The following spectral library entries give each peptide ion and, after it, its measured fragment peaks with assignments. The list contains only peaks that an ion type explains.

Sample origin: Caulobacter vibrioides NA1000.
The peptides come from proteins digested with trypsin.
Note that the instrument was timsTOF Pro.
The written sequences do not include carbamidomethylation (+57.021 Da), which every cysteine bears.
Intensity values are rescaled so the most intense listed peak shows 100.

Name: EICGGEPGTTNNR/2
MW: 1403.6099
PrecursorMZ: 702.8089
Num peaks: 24
385.154 17 b3-18
403.163 15 b3
403.202 26 y3
404.121 80 int CGGE
442.175 26 b4-18
460.185 16 b4
499.194 53 b5-18
504.250 33 y4
517.210 12 b5
572.747 11 y11-18(2+)
573.238 15 y11-17(2+)
581.746 100 y11(2+)
605.299 8 y5
628.234 23 b6-18
646.248 56 b6
662.320 15 y6
742.347 16 y7-17
759.377 34 y7
888.411 16 y8
945.438 10 y9
985.445 12 y10-17
1002.460 54 y10
1162.484 51 y11
1404.612 43 parent
Certainty: high